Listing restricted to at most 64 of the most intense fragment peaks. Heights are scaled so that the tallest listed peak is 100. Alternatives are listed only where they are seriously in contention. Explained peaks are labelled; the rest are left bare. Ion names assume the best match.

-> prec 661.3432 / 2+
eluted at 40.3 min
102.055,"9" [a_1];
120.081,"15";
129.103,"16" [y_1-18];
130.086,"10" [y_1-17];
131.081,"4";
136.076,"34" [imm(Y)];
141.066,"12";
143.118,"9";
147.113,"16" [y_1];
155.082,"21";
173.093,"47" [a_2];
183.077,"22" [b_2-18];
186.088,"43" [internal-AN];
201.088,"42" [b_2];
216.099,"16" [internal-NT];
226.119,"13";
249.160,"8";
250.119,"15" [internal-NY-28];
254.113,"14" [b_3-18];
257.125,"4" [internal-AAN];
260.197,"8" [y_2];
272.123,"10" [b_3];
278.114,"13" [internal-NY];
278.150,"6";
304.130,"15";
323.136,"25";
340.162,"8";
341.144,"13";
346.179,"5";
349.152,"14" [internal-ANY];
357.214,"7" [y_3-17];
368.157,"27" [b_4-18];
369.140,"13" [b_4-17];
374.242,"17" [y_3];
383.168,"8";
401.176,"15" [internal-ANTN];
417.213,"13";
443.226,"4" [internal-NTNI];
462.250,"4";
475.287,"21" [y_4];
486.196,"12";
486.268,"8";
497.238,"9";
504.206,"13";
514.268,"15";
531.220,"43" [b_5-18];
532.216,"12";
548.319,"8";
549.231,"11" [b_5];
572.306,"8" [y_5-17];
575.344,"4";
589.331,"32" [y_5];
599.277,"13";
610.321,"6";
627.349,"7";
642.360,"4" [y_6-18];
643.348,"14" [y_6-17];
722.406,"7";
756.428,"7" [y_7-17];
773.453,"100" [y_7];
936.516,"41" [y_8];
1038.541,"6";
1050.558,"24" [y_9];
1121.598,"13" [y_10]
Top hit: EAANYIANTNIK (confidence 0.99)
Modified residues: none | Precursor error: +3.4 ppm | Share of listed intensity explained: 71% | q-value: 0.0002 | Species: Clostridioides difficile | Neutral mass: 1320.672 Da | Order not shown by the fragments: E1-A2, I6-A7

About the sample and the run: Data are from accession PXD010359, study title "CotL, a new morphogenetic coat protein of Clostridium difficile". Sample from Clostridioides difficile 630. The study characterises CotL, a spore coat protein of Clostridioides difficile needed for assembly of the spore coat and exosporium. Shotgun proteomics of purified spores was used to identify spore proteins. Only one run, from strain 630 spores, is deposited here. Sample details: strain: 630; material: spores; extract: total spore proteins, urea 8 M. The protease used was trypsin. Instrument used: Q Exactive HF. Fragmentation used: HCD.